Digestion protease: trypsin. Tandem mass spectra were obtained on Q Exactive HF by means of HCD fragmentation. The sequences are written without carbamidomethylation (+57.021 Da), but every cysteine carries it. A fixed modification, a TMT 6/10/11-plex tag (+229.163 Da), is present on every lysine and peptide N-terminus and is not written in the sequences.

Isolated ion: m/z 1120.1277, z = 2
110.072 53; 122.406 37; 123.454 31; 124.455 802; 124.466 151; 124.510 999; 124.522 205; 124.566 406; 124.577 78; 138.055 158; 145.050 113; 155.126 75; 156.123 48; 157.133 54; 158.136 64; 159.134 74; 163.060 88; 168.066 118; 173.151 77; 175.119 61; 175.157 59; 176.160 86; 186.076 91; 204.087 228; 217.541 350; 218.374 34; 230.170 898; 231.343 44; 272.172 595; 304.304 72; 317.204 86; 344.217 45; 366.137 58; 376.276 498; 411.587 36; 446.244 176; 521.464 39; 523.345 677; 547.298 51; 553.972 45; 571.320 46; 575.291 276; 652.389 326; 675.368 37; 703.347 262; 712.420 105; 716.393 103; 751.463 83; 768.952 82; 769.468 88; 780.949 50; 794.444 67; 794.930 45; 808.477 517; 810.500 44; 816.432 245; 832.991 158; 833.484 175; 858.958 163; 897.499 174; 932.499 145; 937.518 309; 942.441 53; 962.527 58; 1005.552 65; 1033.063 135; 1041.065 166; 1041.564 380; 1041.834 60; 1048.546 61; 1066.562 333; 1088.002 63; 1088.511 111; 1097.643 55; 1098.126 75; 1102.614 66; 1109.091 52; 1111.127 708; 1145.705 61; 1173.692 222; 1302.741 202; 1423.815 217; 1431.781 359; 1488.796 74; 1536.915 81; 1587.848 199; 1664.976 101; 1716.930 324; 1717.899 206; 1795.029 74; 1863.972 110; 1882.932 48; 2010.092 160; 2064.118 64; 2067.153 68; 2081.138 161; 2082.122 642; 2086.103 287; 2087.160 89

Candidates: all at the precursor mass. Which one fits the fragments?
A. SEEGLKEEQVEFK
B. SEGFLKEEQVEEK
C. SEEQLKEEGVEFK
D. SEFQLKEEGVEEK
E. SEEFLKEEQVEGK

Pick C, SEEQLKEEGVEFK. Matches among the b and y ions: 17 for A, 6 for B, 30 for C, 7 for D and 9 for E.

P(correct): 99%
Peaks accounted for: {"376.276": "y(1)", "523.345": "y(2)", "652.389": "y(3)", "751.463": "y(4)", "808.477": "y(5)", "937.518": "y(6)", "1066.562": "y(7)", "1423.815": "y(8)", "712.420": "y(8)^2", "1536.915": "y(9)", "768.952": "y(9)^2", "1664.976": "y(10)", "832.991": "y(10)^2", "897.499": "y(11)^2", "317.204": "b(1)", "446.244": "b(2)", "575.291": "b(3)", "703.347": "b(4)", "816.432": "b(5)", "1173.692": "b(6)", "1302.741": "b(7)", "1431.781": "b(8)", "716.393": "b(8)^2", "1488.796": "b(9)", "1587.848": "b(10)", "794.444": "b(10)^2", "1716.930": "b(11)", "858.958": "b(11)^2", "1863.972": "b(12)", "932.499": "b(12)^2", "1048.546": "y(7)-H2O", "547.298": "a(3)", "1111.127": "precursor-H2O^2", "230.170": "intact tag"}